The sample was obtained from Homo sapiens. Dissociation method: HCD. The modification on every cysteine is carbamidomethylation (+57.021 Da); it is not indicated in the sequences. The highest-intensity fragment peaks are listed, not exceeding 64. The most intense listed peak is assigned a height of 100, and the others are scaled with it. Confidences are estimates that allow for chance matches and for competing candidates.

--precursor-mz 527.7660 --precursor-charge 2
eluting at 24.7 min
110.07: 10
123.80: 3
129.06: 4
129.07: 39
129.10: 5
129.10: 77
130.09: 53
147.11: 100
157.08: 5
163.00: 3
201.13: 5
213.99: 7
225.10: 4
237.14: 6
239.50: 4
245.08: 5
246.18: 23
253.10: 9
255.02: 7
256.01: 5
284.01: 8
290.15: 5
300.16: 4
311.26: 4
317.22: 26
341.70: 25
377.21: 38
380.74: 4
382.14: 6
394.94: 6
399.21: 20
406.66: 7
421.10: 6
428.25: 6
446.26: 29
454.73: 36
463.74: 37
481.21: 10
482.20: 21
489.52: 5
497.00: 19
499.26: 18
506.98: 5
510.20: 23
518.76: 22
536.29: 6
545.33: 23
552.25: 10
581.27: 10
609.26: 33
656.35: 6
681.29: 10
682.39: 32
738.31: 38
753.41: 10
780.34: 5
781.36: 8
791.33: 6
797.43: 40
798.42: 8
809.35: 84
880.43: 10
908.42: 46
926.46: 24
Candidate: GAEDHVEAVK (near certain)
Mods: none
Elemental formula: C44H71N13O17
Precursor error: +7.9 ppm
Explained intensity: 82%
Protein: Alanyl-tRNA editing protein Aarsd1 (AARSD1, Q9BTE6)
Protein positions: 267-276
Taxon: Homo sapiens
Measured neutral mass: 1053.517 Da
Residues the ladder does not order: none
Peak annotations:
110.07	Imm-H
129.07	b2
129.10	y1-H2O
130.09	y1-NH3
147.11	y1
225.10	int DH-CO
237.14	int HV
245.08	int ED
246.18	y2
253.10	int DH
300.16	int VEA
317.22	y3
341.70	y6^2+
382.14	int EDH
399.21	y7^2+
428.25	y4-H2O
446.26	y4
454.73	y8-H2O^2+
463.74	y8^2+
481.21	int EDHV
482.20	a5
499.26	y9^2+
510.20	b5
518.76	p-H2O^2+
545.33	y5
581.27	a6
609.26	b6
682.39	y6
738.31	b7
781.36	a8
791.33	b8-H2O
797.43	y7
809.35	b8
880.43	a9
908.42	b9
926.46	y8